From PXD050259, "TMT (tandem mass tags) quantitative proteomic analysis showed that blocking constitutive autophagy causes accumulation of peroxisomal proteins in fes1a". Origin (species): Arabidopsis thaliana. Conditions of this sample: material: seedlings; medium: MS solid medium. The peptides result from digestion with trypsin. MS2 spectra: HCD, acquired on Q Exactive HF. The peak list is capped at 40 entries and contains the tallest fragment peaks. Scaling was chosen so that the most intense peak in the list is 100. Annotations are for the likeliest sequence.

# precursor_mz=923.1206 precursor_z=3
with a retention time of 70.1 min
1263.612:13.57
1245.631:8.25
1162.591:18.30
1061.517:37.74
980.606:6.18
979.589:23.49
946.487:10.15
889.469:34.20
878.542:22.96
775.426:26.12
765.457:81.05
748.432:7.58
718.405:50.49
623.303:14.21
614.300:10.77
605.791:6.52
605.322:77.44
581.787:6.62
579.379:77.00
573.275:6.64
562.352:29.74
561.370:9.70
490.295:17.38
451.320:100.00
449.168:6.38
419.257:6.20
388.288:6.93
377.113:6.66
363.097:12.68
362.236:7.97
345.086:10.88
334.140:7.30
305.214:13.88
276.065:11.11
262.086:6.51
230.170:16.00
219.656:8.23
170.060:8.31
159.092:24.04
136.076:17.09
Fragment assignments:
y1+	451.320
y2+	579.379
y3+	765.457
y4+	878.542
y5+	979.589
b1+	362.236
b2+	419.257
b3+	490.295
b4+	605.322
b5+	718.405
b6+	775.426
b7+	889.469
b8+	946.487
b9+	1061.517
b11+	1263.612
y2-H2O+	561.370
y2-NH3+	562.352
y3-NH3+	748.432
int TC(cam)	262.086
int C(cam)D	276.065
int C(cam)DS-H2O	345.086
int C(cam)DS	363.097
int TC(cam)D	377.113
immonium Y	136.076
immonium W	159.092
intact tag	305.214
Likeliest peptide: (tmtpro)-GGADLGNGDTTC(cam)DSYTLWQK(tmtpro) [very high]
Mods: a TMTpro tag on the N-terminus, carbamidomethylation on C12 and a TMTpro tag on K20 | Calculated monoisotopic mass: 2766.3416 Da | Mass error: -0.6 ppm | Intensity explained: 85% | Precursor neutral mass: 2766.340 Da | Order taken from the database: C12-Y15